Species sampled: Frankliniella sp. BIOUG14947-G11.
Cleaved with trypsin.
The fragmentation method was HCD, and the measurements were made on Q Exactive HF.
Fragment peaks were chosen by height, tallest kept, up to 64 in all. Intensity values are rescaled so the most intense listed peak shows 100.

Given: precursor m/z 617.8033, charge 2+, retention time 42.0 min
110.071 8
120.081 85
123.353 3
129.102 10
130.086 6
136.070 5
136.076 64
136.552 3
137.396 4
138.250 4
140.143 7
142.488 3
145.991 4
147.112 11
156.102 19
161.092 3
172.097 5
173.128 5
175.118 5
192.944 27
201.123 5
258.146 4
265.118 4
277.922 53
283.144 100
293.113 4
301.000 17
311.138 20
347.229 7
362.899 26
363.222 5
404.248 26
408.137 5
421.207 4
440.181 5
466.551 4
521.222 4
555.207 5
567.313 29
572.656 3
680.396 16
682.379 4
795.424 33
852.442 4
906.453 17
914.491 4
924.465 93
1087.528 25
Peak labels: y1+ +K (147.112), y2+ +K(+72.02) (347.229), y3+ +G (404.248), y4+ +Y (567.313), y5+ +L (680.396), y6+ +D (795.424), y7+ +E (924.465), y8+ +Y (1087.528), b2+ +FY (311.138), b3+ +E (440.181), b4+ +D (555.207), y1-H2O+ (129.102), y1-NH3+ (130.086), y7-H2O+ (906.453), a2+ (283.144), internal GK(+72.02) (258.146), internal YE-CO (265.118), internal YE (293.113), internal YED (408.137), internal YGK(+72.02) (421.207), internal YEDL (521.222), immonium F (120.081), immonium Y (136.076)
Best match: FYEDLYGK(+72.02)K [90%]
Monoisotopic mass: 1233.5918 Da
Intensity explained: 71%
Bonds covered: 8 of 8
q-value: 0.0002
Residues the ladder does not order: none